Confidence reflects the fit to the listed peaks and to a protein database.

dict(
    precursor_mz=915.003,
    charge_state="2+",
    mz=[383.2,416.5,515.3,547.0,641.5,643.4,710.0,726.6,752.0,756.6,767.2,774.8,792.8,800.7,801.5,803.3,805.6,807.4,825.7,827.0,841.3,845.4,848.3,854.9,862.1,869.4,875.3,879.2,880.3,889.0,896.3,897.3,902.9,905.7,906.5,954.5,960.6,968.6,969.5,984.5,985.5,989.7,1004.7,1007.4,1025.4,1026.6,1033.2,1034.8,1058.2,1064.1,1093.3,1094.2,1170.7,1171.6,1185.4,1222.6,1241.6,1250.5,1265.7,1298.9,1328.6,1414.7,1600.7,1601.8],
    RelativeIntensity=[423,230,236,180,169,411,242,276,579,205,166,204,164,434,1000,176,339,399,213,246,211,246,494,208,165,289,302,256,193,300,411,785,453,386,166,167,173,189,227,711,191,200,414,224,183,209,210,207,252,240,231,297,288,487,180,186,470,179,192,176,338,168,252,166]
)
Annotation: 984.5 [y9], 1241.6 [y11], 643.4 [y6], 905.7 [precursor-H2O++], 1328.6 [y12], 869.4 [y8], 1170.7 [y10], 845.4 [b7], 756.6 [y7], 985.5 [y9 isotope]
Proposed sequence: VWSQSAWDIINLGLVK, probability 99%
Molecular formula: C86H133N21O23; Matched intensity: 19%; From protein: DUF6817 domain-containing protein (KP509_24G002700, A0A8T2RTP4); Location: 386-401; Protein's organism: Ceratopteris richardii; Measured neutral mass: 1827.991 Da

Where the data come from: The sample was prepared from Ceratopteris richardii. Experimental condition: run type: fraction series; material: frond extract; extract: native extract, size exclusion chromatography. Enzyme: trypsin. Data were collected on Orbitrap Fusion. MS2 resolution: low (0.5 m/z tolerance).